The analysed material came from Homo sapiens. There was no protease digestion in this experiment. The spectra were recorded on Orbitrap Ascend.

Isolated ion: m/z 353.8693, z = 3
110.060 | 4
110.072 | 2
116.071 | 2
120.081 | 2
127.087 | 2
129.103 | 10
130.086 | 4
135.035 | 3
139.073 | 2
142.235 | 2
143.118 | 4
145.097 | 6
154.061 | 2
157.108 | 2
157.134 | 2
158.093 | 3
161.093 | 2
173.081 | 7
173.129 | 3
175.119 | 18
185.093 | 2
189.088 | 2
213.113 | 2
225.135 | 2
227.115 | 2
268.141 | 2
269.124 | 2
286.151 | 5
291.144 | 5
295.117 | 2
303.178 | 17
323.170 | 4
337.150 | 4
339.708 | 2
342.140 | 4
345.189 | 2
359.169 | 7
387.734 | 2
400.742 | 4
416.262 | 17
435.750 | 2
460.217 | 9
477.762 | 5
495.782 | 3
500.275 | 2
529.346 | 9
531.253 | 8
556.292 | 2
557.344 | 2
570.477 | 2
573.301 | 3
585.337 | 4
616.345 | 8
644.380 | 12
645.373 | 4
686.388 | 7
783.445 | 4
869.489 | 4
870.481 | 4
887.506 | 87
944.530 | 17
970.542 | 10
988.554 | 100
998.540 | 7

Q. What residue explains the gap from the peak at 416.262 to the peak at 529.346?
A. The gap equals 113.084 and corresponds to leucine or isoleucine (L/I), which has a residue mass of 113.084.

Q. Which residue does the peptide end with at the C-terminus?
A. R (arginine).

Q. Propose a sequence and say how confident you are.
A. ATSRDIIQR
Confidence in the match: firm, 99%

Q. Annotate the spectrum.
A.
988.554: y8
887.506: y7
175.119: y1
416.262: y3
303.178: y2
970.542: y8-18
460.217: TSRD internal
529.346: y4
531.253: b5
359.169: SRD internal
145.097: a2
286.151: y2-17
869.489: y7-18
783.445: y6-17
870.481: y7-17
400.742: y6^2+
158.093: y1-17
345.189: TSR internal
157.108: y1-18
189.088: TS internal
161.093: TS-28 internal

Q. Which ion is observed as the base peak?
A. mz=988.554; ion=y8; description=the last 8 residues (TSRDIIQR), charge 1+

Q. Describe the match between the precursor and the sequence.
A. Theoretical m/z 353.8684; mass error +2.7 ppm.